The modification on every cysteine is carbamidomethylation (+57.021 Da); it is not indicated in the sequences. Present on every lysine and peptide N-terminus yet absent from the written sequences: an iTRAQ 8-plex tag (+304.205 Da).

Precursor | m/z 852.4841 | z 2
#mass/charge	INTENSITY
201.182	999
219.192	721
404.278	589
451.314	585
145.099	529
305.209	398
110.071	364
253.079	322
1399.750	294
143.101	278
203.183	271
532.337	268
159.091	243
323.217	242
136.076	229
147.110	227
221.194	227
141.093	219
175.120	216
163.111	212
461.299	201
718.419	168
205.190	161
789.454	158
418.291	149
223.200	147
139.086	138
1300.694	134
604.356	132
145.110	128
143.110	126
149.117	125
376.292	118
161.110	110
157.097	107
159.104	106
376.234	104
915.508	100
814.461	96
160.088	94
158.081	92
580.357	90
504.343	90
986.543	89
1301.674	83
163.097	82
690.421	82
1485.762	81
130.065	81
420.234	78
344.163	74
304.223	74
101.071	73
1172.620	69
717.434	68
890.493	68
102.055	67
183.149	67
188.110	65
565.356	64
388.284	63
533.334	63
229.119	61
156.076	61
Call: VGAWATSFEK
Match probability: 99%
Formula: C65[13C]14H122N18[15N]2O21 | Theoretical neutral mass: 1702.9504 Da | Error: +1.9 ppm | Intensity explained: 31% | Bonds covered: 8 of 9
Annotation:
ion	m/z
y1	451.314
y2	580.357
y4	814.461
y5	915.508
y6	986.543
y7	1172.620
y9	1300.694
b1	404.278
b2	461.299
b3	532.337
b4	718.419
b5	789.454
b6	890.493
a1	376.292
a3	504.343
a4	690.421
immonium E	102.055
immonium W	159.091
whole tag	305.209

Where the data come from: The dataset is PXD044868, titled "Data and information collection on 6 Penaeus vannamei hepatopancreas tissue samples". The sample under study is from Penaeus vannamei. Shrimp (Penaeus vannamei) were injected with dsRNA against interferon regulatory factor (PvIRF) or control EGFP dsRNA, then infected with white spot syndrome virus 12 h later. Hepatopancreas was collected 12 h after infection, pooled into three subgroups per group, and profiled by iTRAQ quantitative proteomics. Digestion: trypsin. MS instrument: Q Exactive HF.